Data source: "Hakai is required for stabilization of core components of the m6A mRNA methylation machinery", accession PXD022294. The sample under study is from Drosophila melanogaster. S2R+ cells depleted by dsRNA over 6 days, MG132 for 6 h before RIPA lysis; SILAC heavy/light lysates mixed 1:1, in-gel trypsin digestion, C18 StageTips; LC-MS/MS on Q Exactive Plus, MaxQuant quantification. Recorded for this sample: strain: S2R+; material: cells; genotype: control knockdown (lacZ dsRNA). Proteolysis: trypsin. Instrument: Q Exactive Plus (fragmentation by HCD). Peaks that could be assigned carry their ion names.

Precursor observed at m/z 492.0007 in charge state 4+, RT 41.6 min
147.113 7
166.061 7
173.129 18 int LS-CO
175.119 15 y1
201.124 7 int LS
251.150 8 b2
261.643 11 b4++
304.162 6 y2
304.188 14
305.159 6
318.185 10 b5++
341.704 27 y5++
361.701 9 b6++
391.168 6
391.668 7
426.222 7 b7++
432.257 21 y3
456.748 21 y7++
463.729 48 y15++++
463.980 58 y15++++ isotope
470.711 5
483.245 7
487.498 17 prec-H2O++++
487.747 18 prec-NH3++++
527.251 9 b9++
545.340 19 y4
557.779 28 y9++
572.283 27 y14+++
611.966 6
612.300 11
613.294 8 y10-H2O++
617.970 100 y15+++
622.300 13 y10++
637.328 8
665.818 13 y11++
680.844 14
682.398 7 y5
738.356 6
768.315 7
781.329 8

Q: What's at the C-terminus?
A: R, arginine.

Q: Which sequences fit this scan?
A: IHRDLSESDTEHLKER (confidence 99%)